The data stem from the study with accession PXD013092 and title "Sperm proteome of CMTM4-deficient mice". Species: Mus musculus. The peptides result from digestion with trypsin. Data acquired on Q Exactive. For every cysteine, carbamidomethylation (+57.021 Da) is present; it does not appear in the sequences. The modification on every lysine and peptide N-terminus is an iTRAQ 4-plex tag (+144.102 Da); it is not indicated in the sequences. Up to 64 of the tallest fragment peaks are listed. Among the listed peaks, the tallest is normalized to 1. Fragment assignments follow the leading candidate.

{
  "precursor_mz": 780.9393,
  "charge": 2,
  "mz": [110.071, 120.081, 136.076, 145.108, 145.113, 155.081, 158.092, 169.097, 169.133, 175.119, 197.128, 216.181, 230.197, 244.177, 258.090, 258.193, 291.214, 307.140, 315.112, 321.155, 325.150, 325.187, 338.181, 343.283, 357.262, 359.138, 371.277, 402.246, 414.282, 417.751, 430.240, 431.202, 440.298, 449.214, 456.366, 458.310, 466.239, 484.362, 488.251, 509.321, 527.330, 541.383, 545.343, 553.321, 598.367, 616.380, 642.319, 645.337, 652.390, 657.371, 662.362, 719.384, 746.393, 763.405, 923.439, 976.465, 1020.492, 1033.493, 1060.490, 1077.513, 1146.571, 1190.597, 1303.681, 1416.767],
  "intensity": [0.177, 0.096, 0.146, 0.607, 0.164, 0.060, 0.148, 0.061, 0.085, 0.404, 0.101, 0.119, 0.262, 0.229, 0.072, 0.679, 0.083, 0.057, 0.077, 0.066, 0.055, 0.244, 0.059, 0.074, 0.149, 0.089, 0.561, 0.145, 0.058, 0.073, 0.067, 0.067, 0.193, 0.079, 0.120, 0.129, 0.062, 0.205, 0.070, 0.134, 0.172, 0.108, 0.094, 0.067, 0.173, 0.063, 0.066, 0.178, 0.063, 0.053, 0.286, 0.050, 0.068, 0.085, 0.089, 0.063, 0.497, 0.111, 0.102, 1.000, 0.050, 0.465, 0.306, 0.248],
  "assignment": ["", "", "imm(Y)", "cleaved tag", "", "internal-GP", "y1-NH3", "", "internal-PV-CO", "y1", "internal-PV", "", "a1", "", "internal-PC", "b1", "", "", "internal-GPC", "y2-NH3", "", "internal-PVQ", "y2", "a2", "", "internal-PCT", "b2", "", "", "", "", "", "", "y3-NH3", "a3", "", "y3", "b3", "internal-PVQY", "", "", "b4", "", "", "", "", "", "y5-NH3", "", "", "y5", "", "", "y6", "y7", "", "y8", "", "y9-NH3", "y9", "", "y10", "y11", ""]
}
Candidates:
* LLLGPCTPVQYR (confidence 99%)
Molecular formula: C68[13C]3H117N18[15N]O18S
Error: +1.6 ppm
Intensity explained: 68%
Backbone bonds with an ion: 10 of 11
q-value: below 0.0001
Organism: Mus musculus
Residues the ladder does not order: P8-V9